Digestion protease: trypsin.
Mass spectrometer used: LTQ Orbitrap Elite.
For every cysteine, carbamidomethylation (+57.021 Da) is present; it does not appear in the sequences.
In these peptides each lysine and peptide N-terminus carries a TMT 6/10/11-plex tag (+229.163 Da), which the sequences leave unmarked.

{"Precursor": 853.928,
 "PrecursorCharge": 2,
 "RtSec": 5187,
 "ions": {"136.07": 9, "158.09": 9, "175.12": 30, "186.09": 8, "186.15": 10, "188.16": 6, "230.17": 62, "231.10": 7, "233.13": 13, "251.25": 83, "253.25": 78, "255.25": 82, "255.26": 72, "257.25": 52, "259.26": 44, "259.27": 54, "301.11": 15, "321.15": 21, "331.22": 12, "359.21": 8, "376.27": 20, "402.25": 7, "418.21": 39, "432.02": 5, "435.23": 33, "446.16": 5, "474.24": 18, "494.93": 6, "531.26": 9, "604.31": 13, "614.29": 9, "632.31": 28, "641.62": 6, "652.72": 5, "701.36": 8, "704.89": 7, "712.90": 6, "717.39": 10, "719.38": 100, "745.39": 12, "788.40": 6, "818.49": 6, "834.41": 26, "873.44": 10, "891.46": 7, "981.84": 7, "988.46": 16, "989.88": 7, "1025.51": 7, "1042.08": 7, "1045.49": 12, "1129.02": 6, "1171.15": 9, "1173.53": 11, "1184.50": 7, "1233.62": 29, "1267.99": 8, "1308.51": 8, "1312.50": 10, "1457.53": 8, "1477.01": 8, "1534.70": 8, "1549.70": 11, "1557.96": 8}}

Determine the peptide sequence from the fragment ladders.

Precursor m/z 853.928 at 2+ works out to 1705.841 Da neutral mass.

Series: y; read from: C-terminus; start: water plus a proton (19.018):
y1 175.12: +156.10 = R
y3 435.23: +260.11 = a gap that fits L/I + M(+15.99), or P + Y (order open)
y? 719.38: +284.15 = a gap that fits Q + R (order open)
y? 834.41: +115.03 = possibly D
y? 1233.62: +399.21 = a stretch that the mass alone does not identify
End of the y ladder to MH+: 473.23 = a gap that fits D + E, after taking off the terminal +229.16 (order open)

b ladder as read from the N-terminus, with a proton (1.007) as the base:
b1 359.21: +358.20 = E with the terminal +229.16
b2 474.24: +115.03 = possibly D
b3 531.26: +57.02 = G
b4 632.31: +101.05 = T
b5 745.39: +113.08 = L/I
b6 873.44: +128.05 = Q
b7 988.46: +115.02 = possibly D
b8 1045.49: +57.03 = G

The complement of y 435.23 lies 227.14 from b 1045.49: a gap that fits A + R, or L/I + N, or Q + V (order open)

Sequence with mass gaps: E(115.03 Da)GTLQ(115.02 Da)G(227.14 Da)(260.11 Da)R. Mass does not tell L from I, so L stands for either.

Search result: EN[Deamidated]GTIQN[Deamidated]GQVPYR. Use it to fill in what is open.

The gap of 115.03 is N[Deamidated], calculated 115.027.
The gap of 115.02 is N[Deamidated], calculated 115.027.
The gap of 227.14 is QV, calculated 227.127.
The gap of 260.11 is PY, calculated 260.116.
Calculated mass 1705.847 Da; observed 1705.841 Da.

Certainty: 0.99
Assignments: 175.12 y1; 435.23 y3; 719.38 y6; 834.41 y7; 1233.62 y11; 359.21 b1; 474.24 b2; 531.26 b3; 632.31 b4; 745.39 b5; 873.44 b6; 988.46 b7; 1045.49 b8; 158.09 y1-NH3; 321.15 y2-NH3; 418.21 y3-NH3; 614.29 b4-H2O; 331.22 a1; 604.31 a4; 717.39 a5; 301.11 int. QN[Deamidated]G; 136.07 imm. Y; 230.17 whole tag